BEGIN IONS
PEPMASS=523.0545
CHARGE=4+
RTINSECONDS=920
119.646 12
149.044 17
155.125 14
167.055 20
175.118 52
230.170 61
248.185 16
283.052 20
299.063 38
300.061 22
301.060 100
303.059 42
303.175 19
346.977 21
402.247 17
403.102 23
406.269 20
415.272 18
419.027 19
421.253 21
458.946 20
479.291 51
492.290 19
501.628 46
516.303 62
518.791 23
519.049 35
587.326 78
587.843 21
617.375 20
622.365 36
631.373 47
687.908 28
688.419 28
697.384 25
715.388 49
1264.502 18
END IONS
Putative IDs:
1) (+229.16)-RNK(+229.16)STESLQANVQR, 0.99
Mods: a TMT 6/10/11-plex tag on the N-terminus and a TMT 6/10/11-plex tag on K3
Theoretical neutral mass: 2088.1805 Da
Precursor error: +4.0 ppm
Intensity explained: 44%
Bond coverage: 7 of 13
Neutral mass: 2088.189 Da
Residues the ladder does not order: R1-E6, A10-N11
Fragment annotation: 175.118 [y1], 303.175 [y2], 402.247 [y3], 587.326 [y5], 715.388 [y6], 587.843 [b6²⁺], 631.373 [b7²⁺], 421.253 [b7³⁺], 687.908 [b8²⁺], 458.946 [b8³⁺], 501.628 [b9³⁺], 622.365 [b7-H2O²⁺], 518.791 [parent-NH3⁴⁺], 230.170 [cleaved tag]

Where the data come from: Organisms in this study: Homo sapiens and Rattus norvegicus. The peptides result from digestion with Arg-C. Fragment spectra were generated by HCD and measured on Orbitrap Fusion Lumos.